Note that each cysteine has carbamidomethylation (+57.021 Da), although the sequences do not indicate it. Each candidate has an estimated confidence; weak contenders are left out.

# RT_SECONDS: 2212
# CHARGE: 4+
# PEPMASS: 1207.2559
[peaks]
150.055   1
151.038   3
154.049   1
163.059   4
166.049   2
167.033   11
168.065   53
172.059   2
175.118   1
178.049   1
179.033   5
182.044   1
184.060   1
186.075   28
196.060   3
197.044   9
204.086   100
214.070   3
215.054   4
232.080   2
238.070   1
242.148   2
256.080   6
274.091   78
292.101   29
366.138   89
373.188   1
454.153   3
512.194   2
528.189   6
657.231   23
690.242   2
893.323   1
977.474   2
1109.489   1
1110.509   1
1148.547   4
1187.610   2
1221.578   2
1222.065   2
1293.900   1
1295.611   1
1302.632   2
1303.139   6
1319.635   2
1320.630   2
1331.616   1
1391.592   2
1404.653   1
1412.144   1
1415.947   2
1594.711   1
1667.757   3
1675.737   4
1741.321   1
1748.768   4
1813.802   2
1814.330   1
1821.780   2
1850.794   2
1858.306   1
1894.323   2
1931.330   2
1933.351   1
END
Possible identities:
* IQMLSFAGEPLPQNSSM[+15.9949]AR plus an N-glycan near 2733 Da; its composition is open: good, 90%
Precursor neutral mass: 4824.994 Da
Marked peaks:
ion	m/z
oxonium HexNAc-2H2O	168.065
y1	175.118
oxonium HexNAc-H2O	186.075
oxonium HexNAc	204.086
b2	242.148
oxonium NeuAc-H2O	274.091
oxonium NeuAc	292.101
oxonium HexHexNAc	366.138
b3	373.188
oxonium HexHexNAcFuc	512.194
oxonium Hex2HexNAc	528.189
oxonium HexHexNAcNeuAc	657.231
b9	977.474
Y1++	1148.547
b11	1187.610
Y1+Fuc++	1221.578
Y4++	1412.144

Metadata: Protease: trypsin. Dissociation method: HCD.